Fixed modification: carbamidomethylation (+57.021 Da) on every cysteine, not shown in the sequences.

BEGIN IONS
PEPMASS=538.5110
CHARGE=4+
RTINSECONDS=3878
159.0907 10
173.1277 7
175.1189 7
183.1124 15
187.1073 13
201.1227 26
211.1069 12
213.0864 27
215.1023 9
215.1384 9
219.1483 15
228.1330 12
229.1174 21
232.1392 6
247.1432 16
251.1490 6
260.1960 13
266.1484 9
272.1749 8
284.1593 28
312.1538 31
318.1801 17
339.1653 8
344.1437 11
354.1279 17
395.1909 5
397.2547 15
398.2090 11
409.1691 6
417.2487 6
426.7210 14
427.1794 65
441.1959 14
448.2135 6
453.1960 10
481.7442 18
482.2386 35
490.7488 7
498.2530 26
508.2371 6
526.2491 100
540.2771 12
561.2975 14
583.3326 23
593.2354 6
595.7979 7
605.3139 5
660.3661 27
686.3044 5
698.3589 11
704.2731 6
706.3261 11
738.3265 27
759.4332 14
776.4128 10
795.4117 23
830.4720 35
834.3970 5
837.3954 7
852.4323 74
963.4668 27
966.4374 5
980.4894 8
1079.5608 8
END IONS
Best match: (ac)-M(ox)DIDVPDVEVQGPDWHLK [fairly confident, 90%]
Modifications: acetylation on the N-terminus and oxidation on M1; Calculated monoisotopic mass: 2149.9990 Da; Bond coverage: 8 of 17; Taxon: Homo sapiens; Residues whose order the peaks leave open: M1-E9, L17-K18
Peaks accounted for: 260.1960 y2; 397.2547 y3; 583.3326 y4; 698.3589 y5; 795.4117 y6; 398.2090 y6++; 852.4323 y7; 426.7210 y7++; 980.4894 y8; 490.7488 y8++; 1079.5608 y9; 540.2771 y9++; 963.4668 y8-NH3; 481.7442 y8-H2O++; 482.2386 y8-NH3++; 595.7979 y10-H2O++; 312.1538 DVP internal; 344.1437 DID internal; 427.1794 DVPD internal; 441.1959 PDVE internal; 159.0907 Imm-W

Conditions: Material from Homo sapiens was analysed. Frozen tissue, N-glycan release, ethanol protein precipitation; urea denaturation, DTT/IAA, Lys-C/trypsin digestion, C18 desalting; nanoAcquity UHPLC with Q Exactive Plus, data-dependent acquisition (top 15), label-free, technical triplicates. Conditions of this sample: material: lung tissue; clinical group: lung adenocarcinoma tumor; method: nanoLC-MS/MS, Q Exactive Plus, data-dependent, label-free. The proteins were cleaved with trypsin. The experiment used HCD for fragmentation.